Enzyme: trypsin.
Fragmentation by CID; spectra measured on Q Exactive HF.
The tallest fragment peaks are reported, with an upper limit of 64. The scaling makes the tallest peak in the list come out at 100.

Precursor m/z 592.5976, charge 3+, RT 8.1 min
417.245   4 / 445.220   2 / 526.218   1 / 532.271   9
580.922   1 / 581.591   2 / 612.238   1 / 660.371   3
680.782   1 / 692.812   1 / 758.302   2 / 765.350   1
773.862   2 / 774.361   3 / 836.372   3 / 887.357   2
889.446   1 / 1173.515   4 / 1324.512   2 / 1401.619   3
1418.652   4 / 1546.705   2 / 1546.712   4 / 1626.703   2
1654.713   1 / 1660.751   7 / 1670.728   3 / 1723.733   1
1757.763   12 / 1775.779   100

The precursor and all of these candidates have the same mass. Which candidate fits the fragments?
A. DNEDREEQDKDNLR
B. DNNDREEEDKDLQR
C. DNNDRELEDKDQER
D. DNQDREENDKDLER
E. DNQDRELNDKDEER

Select D (DNQDREENDKDLER). The number of matched b and y ions is 3 for A, 3 for B, 3 for C, 11 for D and 5 for E.

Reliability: 0.99
Assignments: y3 (417.245); y4 (532.271); y5 (660.371); y7 (889.446); y7^2 (445.220); y11 (1418.652); y12 (1546.712); y12^2 (773.862); y13 (1660.751); b6 (758.302); b7 (887.357); y11-NH3 (1401.619); y12-NH3^2 (765.350); b5-NH3 (612.238); prec (1775.779)